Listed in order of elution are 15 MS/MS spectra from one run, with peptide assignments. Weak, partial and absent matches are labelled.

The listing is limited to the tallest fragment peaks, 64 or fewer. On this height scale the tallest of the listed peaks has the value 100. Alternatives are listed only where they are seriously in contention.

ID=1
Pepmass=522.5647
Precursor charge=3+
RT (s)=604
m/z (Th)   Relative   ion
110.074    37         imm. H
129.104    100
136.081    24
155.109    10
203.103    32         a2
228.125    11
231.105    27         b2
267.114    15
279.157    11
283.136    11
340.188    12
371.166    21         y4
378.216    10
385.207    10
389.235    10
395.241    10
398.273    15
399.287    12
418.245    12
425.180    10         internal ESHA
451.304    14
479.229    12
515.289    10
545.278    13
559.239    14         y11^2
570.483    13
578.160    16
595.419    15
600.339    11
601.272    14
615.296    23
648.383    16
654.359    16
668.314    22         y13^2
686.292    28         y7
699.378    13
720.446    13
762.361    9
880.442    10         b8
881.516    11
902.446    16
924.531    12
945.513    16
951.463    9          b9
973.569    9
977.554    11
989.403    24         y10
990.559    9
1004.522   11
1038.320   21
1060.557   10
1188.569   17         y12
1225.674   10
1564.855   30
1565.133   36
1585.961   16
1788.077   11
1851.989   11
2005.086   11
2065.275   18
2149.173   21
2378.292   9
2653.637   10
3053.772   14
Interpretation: TEFAKTCVADESHAG
Reliability: 90%
Chemical formula: C65H100N18O25S; Residues the ladder does not order: T1-E2, T6-V8, D10-E11, S12-G15

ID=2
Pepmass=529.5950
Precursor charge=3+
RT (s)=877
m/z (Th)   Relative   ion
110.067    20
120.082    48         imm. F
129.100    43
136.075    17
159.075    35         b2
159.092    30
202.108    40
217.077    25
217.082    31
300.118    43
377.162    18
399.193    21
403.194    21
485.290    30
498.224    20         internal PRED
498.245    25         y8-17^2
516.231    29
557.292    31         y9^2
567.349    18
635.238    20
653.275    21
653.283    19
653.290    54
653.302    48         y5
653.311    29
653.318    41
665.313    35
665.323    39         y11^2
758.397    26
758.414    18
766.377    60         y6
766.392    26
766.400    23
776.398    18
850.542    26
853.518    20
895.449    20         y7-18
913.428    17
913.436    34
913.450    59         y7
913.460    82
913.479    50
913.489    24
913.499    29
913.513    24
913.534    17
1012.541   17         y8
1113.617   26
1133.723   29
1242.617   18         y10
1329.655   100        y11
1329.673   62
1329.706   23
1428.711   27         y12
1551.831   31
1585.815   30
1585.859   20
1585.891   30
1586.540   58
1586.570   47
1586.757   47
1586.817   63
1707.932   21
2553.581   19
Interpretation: TGVSETVFLPREDH
Reliability: 90%
Chemical formula: C69H107N19O24; Residues the ladder does not order: T1-G2, P10-H14

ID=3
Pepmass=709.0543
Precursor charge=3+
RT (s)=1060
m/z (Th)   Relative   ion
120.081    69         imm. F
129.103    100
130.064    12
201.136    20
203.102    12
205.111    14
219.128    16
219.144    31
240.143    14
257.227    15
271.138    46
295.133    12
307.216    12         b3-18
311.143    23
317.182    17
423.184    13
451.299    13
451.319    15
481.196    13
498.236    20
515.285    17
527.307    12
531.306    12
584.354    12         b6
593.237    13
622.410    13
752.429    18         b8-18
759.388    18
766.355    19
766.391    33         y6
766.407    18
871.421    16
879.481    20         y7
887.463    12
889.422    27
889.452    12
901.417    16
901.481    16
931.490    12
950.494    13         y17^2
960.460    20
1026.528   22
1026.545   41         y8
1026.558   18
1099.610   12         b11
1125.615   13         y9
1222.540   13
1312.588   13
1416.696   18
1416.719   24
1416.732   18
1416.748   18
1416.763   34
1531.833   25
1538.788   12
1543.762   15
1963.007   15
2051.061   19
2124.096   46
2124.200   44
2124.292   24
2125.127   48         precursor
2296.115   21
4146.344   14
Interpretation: KPVTTGVSETVFLPREDHL
Reliability: 90%
Chemical formula: C95H153N25O30; Residues the ladder does not order: K1-P2, V3-G6, V7-T10, P14-L19

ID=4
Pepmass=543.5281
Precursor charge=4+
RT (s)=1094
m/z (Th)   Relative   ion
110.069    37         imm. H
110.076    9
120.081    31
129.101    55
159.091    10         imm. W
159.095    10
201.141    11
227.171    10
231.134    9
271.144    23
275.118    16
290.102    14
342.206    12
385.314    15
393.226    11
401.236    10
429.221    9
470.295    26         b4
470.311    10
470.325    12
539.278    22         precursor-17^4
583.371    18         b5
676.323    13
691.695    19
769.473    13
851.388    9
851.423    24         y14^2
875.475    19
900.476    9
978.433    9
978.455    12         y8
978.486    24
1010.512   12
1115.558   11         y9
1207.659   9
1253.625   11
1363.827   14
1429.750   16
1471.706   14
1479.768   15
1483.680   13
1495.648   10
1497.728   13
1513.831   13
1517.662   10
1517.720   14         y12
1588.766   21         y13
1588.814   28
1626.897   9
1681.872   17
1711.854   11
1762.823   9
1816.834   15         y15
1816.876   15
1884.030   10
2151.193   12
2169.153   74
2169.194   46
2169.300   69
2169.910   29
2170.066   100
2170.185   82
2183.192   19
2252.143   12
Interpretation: KLLDIACWIHHKYNSDKS
Reliability: 90%
Chemical formula: C98H151N27O27S; Residues the ladder does not order: K1-L3, C7-I9, H11-S18

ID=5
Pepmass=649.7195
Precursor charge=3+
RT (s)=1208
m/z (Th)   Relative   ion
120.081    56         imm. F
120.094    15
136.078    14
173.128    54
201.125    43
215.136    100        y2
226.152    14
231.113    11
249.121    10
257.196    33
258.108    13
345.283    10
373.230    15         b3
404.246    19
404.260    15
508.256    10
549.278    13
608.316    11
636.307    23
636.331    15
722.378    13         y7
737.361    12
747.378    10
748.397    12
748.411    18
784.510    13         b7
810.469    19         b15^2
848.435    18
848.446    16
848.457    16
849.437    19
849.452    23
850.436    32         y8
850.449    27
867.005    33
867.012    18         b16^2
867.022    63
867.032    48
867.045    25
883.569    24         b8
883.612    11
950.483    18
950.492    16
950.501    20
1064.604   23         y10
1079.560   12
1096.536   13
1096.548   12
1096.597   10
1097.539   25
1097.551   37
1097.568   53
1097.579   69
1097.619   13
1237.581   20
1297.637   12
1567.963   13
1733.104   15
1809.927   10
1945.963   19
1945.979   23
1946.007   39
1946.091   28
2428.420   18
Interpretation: FPKKALVVTIQEAHGLPV
Reliability: 90%
Chemical formula: C92H151N23O23; Residues the ladder does not order: F1-K3, K4-V7, T9-I10, E12-G15, P17-V18

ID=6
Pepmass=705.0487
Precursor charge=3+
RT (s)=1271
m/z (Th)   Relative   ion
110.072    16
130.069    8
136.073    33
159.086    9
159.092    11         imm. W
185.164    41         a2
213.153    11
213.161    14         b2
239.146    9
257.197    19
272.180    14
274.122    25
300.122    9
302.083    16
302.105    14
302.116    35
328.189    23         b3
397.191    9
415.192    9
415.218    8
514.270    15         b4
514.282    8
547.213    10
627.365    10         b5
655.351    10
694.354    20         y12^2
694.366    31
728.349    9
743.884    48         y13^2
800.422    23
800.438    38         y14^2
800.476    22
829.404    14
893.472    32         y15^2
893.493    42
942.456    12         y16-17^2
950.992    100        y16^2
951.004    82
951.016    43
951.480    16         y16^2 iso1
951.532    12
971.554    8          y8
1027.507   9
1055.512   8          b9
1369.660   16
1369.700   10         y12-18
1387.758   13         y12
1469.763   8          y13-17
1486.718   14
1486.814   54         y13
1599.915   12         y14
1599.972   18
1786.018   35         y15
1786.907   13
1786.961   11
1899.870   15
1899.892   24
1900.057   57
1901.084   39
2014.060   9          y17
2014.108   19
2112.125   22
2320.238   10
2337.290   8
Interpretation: VIDWLVSNQSVRNRQEGL
Reliability: 90%
Chemical formula: C91H149N29O29; Residues the ladder does not order: S7-Q9, V11-L18

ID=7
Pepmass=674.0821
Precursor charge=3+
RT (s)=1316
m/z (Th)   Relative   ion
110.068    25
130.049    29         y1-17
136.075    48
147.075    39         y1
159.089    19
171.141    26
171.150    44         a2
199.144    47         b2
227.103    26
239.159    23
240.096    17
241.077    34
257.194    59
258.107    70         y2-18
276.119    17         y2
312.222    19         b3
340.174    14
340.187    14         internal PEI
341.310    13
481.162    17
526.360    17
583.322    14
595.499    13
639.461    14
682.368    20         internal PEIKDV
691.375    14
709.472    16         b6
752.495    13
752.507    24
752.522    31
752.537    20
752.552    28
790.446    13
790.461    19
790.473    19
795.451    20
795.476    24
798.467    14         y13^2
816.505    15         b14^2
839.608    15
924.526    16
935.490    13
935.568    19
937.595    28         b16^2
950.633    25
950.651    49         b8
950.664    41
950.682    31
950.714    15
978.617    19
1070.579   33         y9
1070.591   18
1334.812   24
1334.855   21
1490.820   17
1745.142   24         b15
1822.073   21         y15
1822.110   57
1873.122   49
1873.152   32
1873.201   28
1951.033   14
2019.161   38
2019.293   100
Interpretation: VVLLQRLKPEIKDVIEQ
Reliability: 99%
Chemical formula: C92H162N24O26; Residues the ladder does not order: Q5-R6, L7-K8, P9-V14

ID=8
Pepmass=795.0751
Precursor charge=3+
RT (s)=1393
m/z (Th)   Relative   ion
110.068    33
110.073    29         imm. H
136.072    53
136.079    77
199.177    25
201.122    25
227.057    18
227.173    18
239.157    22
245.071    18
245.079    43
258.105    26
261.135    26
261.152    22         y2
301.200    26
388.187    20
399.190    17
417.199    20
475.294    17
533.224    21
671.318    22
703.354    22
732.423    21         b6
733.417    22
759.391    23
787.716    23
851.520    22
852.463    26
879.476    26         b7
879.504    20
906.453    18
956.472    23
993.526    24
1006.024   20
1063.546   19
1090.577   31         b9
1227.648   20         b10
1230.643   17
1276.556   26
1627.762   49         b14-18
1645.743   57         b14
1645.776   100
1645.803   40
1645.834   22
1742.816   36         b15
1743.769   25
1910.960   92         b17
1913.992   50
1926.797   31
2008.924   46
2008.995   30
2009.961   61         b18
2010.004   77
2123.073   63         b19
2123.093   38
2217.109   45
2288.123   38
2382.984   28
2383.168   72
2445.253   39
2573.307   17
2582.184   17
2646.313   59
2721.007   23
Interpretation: HPDRIIFPNHACEDPPAVLLE
Reliability: 90%
Chemical formula: C107H163N29O31S; Residues the ladder does not order: H1-I6, P8-N9, A11-D14, P16-A17, L20-E21

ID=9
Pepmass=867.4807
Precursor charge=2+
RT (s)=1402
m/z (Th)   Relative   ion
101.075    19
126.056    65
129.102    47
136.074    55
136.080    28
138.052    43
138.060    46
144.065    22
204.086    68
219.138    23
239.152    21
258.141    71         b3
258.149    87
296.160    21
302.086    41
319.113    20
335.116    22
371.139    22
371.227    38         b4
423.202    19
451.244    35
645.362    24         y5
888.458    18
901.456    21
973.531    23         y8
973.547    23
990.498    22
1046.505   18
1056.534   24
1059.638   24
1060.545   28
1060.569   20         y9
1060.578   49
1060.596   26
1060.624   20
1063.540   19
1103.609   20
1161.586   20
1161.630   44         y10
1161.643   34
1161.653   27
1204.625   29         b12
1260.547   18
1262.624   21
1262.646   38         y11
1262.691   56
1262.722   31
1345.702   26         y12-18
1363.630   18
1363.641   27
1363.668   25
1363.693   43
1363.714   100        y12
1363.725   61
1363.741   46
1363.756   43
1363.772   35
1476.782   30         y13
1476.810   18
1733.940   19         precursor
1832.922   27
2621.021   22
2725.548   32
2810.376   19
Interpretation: TGVITTTSSQLDRELI
Reliability: 99%
Chemical formula: C73H128N20O28; Residues the ladder does not order: T1-V3, S9-L11, R13-I16

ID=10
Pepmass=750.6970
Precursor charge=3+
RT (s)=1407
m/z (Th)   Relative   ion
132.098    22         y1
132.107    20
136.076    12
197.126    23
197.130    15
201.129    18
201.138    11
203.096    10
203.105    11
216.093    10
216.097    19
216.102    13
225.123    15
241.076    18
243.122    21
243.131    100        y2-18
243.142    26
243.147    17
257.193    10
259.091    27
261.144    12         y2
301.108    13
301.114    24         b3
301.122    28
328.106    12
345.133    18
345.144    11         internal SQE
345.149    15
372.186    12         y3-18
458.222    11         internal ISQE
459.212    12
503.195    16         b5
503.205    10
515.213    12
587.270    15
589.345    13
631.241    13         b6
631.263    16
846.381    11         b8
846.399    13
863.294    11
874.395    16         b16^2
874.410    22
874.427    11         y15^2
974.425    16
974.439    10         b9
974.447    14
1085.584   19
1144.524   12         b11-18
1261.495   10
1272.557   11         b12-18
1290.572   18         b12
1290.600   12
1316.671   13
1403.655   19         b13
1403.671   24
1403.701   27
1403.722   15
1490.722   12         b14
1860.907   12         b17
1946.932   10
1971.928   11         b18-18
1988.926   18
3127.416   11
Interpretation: GDQMAQKSQSTQISQELEEL
Reliability: 99%
Chemical formula: C91H152N26O38S; Residues the ladder does not order: G1-Q3, M4-A5, K7-S8, S10-Q12, Q15-E16

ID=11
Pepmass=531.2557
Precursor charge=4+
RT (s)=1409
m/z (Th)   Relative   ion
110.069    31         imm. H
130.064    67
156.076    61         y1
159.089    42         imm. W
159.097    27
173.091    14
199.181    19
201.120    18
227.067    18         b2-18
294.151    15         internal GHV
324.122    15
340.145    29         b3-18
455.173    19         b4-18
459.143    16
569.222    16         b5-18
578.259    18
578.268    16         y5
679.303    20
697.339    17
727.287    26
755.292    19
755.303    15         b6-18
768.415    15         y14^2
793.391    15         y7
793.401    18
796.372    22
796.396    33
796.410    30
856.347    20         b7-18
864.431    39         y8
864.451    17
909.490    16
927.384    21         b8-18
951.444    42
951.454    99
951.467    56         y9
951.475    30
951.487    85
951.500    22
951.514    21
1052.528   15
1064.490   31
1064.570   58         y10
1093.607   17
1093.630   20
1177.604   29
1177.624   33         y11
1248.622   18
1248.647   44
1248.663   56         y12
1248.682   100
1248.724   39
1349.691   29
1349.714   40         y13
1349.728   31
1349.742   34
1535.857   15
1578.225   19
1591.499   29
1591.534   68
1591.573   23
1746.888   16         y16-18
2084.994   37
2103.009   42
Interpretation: EDLDNWTALISASKEGHVH
Reliability: 90%
Chemical formula: C92H140N26O32; Residues the ladder does not order: E1-N5, S13-K14, E15-V18

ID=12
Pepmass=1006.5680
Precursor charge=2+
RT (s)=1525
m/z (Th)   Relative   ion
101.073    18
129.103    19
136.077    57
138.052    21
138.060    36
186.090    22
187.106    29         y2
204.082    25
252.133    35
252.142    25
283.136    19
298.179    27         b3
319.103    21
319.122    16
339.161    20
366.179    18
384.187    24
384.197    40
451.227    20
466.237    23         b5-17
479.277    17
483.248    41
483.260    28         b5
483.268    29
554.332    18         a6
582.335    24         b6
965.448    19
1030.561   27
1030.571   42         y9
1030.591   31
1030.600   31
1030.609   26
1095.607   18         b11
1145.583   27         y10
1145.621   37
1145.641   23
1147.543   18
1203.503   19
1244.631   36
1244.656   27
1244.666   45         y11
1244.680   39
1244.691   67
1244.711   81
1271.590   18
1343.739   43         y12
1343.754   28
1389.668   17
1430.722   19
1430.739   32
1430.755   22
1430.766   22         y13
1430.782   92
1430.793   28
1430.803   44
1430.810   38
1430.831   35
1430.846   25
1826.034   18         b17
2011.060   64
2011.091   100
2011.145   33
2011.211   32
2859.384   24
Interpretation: VPTANVSVVDLTCRLEKPA
Reliability: 98%
Chemical formula: C87H150N24O28S; Residues the ladder does not order: V1-T3, A4-N5, T12-K17, P18-A19

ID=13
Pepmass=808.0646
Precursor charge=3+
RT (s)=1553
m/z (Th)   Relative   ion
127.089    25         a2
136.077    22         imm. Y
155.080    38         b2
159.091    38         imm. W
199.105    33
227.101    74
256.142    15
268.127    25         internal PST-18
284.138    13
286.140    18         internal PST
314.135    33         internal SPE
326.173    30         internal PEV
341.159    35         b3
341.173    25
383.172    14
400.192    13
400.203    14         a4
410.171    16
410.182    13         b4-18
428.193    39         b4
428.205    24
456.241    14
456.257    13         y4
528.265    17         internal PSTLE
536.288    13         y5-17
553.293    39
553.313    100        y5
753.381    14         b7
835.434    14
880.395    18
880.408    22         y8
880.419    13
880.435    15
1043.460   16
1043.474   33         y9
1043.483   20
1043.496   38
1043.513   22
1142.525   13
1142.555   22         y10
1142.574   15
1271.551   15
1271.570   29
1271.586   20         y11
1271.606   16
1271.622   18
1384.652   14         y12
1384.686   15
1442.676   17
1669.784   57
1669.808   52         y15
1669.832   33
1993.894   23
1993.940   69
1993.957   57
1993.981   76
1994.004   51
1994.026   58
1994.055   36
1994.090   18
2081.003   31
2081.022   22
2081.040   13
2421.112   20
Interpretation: GPWSPEVPSTLEVYSCHPPRSP
Reliability: 99%
Chemical formula: C109H160N28O33S; Residues the ladder does not order: G1-P2, P5-V7, P8-T10, S15-H17, P19-P22

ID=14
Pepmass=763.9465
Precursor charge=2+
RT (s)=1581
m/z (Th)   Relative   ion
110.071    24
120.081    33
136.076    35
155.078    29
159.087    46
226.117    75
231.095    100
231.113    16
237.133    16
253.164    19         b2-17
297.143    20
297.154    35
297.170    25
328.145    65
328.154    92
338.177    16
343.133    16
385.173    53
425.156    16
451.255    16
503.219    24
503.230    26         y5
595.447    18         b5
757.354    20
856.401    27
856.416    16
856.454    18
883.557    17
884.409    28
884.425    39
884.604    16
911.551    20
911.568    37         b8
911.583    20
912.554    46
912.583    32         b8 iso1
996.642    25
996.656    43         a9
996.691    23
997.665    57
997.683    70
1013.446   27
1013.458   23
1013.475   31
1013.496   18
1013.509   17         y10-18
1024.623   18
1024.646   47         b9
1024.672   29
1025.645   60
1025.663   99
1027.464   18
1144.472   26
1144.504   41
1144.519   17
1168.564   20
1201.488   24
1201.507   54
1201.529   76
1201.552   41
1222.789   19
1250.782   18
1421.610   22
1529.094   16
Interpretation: IRLLVTSQLPQAMG
Reliability: 60%

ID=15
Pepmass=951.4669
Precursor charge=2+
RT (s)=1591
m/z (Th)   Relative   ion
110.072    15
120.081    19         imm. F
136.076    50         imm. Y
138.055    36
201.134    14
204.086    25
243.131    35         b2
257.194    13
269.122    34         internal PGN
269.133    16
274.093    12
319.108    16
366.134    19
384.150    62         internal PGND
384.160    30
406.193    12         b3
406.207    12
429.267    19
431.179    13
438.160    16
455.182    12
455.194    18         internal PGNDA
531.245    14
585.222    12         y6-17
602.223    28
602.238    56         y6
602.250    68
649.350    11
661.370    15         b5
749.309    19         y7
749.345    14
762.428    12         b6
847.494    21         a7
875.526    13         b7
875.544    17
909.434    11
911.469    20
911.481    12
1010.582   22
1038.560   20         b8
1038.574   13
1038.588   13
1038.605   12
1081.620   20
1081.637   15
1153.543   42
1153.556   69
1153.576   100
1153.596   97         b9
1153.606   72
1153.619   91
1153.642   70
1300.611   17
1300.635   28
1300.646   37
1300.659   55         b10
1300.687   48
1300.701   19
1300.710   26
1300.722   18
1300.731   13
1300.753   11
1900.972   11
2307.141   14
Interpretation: LEYVRTLYDFPGNDAE
Reliability: 99%
Chemical formula: C86H124N20O29; Residues the ladder does not order: L1-E2, V4-R5, P11-E16

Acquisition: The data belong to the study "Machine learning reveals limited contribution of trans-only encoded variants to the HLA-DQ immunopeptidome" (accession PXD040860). Material from Homo sapiens was analysed. Experimental condition: run type: fraction series; strain: IHW09060; material: HLA-homozygous B lymphoblastoid cells; medium: RPMI with 15% fetal bovine serum and sodium pyruvate; extract: HLA-DQ-bound peptides (SPVL3 antibody affinity eluate); fraction: RP-HPLC fraction 23. These peptides were analyzed without prior protease digestion. Instrument | TripleTOF 5600.